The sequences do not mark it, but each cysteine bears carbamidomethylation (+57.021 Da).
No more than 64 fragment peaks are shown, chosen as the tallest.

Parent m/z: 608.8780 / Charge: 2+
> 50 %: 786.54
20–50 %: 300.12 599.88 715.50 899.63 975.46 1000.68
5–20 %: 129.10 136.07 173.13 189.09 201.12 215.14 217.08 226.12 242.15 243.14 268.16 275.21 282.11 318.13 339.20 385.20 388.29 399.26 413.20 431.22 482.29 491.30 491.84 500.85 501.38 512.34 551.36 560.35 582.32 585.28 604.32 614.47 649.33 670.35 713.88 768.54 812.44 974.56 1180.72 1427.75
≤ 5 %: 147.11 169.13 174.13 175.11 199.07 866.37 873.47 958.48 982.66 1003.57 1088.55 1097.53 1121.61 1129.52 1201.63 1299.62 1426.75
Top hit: DTTIATILLKK
Probability: 0.99
Modified residues: none
Error: -2.0 ppm
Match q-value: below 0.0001
Observed mass: 1215.741 Da
Residues whose order the peaks leave open: none
Fragment annotation: 129.10: y1-H2O; 147.11: y1; 189.09: a2; 199.07: b2-H2O; 215.14: internal-TI; 217.08: b2; 275.21: y2; 300.12: b3-H2O; 318.13: b3; 388.29: y3; 399.26: internal-IATI; 413.20: b4-H2O; 431.22: b4; 491.84: y9-H2O^2; 500.85: y9^2; 501.38: y4; 551.36: y10^2; 585.28: b6-H2O; 599.88: precursor-H2O^2; 614.47: y5; 715.50: y6; 768.54: y7-H2O; 786.54: y7; 899.63: y8; 982.66: y9-H2O; 1000.68: y9

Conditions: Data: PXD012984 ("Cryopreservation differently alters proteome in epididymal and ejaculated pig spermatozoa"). Sample: Sus scrofa domesticus. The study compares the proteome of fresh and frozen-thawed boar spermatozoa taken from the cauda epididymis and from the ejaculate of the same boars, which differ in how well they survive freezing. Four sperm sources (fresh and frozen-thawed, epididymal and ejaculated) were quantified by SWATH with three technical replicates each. Experimental condition: material: spermatozoa. The digesting enzyme was trypsin. Source instrument: TripleTOF 5600.